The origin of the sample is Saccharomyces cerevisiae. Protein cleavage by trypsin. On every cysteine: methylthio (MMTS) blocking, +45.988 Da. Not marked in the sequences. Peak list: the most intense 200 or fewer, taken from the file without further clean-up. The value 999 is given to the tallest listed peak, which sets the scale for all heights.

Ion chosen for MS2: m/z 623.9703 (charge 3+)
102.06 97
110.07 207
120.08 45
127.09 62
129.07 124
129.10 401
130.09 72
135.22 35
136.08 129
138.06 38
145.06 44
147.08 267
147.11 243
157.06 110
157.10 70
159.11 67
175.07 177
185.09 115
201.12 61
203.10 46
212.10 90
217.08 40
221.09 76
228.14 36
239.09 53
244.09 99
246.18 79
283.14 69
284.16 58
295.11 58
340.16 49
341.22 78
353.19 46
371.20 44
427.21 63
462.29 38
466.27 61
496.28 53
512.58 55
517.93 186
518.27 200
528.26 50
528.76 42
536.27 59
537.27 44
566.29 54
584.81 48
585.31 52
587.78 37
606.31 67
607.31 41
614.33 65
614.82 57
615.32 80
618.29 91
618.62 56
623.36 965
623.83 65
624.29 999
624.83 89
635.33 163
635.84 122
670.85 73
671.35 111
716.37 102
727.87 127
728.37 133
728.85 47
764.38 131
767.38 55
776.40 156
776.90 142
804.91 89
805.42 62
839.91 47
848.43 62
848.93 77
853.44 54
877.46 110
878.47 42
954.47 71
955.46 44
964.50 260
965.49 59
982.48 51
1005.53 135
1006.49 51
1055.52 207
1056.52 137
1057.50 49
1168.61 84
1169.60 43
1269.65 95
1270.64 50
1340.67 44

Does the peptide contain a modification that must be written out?
No, nothing to report.

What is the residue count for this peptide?
Peptide length = 18 residues.

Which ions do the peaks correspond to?
y1+ = 147.11, y2+ = 246.18, y4+ = 496.28, y6+ = 716.37, y7+ = 853.44, y7++ = 427.21, y8+ = 954.47, y9+ = 1055.52, y9++ = 528.26, y10+ = 1168.61, y10++ = 584.81, y11+ = 1269.65, y11++ = 635.33, y12+ = 1340.67, y12++ = 670.85, y13++ = 727.87, y14++ = 776.40, y15++ = 804.91, y16++ = 848.43, b2+ = 175.07, y1-H2O+ = 129.10, y1-NH3+ = 130.09, y14-H2O++ = 767.38, y16-NH3++ = 839.91, b2-H2O+ = 157.06, b3-H2O+ = 244.09, a2+ = 147.08, precursor-NH3+++ = 618.29, internal-SG = 145.06, internal-TT-H2O = 185.09, internal-TT = 203.10, internal-PN = 212.10, internal-PNA = 283.14, internal-TTH = 340.16, Imm-H = 110.07, Imm-Y = 136.08, y9++ 13C = 528.76, y10++ 13C = 585.31, precursor-NH3+++ 13C = 618.62, y11++ 13C = 635.84, y12++ 13C = 671.35, y13++ 13C = 728.37, y14++ 13C = 776.90, y16++ 13C = 848.93, y9+ 13C = 1056.52, y11+ 13C = 1270.64

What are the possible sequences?
SSSGPNATITTHGYSYVK (99%)

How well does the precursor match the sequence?
The m/z should be 623.9708 in theory, so the error is -0.7 ppm.

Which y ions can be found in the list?
y1, y2, y4, y6, y7, y8, y9, y10, y11, y12, y13, y14, y15 and y16.

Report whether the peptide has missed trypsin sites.
Zero missed sites.

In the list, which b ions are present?
b2.